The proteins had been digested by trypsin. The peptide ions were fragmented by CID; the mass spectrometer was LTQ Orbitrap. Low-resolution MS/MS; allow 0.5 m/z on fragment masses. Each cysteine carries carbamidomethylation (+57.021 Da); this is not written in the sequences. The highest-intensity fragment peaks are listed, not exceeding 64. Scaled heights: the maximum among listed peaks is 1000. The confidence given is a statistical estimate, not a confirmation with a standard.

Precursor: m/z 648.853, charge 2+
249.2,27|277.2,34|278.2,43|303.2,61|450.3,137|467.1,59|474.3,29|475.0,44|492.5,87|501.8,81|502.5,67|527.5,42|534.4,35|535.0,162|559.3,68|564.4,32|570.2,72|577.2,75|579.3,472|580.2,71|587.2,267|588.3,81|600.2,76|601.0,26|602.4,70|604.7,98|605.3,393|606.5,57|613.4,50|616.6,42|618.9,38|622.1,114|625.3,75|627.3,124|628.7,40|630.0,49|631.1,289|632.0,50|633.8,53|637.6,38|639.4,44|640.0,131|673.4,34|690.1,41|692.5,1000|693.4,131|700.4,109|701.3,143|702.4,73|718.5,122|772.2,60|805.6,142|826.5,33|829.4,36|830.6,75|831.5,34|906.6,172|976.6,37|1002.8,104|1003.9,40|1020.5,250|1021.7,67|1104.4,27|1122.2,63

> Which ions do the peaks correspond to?
- y2 +QR, 303.2
- y3 +F, 450.3
- y4 +E, 579.3
- y5 +I, 692.5
- y6 +L, 805.6
- y7 +T, 906.6
- y8 +N, 1020.5
- b2 +IY, 277.2
- b5 +NTL, 605.3
- b6 +I, 718.5
- b4-H2O, 474.3
- b6-H2O, 700.4
- b7-H2O, 829.4
- b8-H2O, 976.6
- a2, 249.2
- precursor-H2O^2+, 640.0
- y4 M+1, 580.2
- b5 M+1, 606.5
- y5 M+1, 693.4

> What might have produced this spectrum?
IYNTLIEFQR [secure, 99%]

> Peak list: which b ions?
b2, b5 and b6.

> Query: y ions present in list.
y2, y3, y4, y5, y6, y7 and y8.

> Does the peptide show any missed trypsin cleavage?
There are none.